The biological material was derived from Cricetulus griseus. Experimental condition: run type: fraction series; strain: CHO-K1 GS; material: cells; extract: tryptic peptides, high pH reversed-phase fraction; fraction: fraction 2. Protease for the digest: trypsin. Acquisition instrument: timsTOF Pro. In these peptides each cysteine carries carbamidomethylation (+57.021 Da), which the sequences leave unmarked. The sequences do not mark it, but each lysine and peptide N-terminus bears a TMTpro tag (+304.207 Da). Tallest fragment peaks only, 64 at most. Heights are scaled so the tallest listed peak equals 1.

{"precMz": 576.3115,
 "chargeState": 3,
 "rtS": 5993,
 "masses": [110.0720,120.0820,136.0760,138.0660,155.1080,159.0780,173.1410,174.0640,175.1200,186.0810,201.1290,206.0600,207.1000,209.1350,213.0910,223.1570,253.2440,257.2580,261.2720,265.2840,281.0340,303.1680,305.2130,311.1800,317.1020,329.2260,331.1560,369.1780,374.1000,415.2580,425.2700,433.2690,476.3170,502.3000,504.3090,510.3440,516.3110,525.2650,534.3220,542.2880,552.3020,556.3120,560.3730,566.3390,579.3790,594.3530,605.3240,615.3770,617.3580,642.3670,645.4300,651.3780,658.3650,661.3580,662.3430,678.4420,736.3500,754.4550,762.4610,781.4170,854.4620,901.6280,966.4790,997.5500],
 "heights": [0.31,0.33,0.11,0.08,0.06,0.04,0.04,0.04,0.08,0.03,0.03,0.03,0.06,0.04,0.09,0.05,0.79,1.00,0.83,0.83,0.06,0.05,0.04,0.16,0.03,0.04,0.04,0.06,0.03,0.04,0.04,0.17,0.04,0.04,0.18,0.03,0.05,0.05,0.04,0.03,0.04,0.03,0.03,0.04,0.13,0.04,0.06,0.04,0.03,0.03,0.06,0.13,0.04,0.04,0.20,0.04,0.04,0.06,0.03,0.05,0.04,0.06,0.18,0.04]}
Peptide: QGDGVPDLVHVMR, very likely
Mods: only the fixed ones
Calculated mass: 1725.9157 Da
Explained intensity: 12%
Neutral mass: 1725.913 Da
Peak assignments: 110.07 immonium H; 662.34 b(4); 433.27 b(1); 175.12 y(1); 605.32 b(3); 525.27 y(4)-NH3; 305.21 whole tag; 542.29 y(4)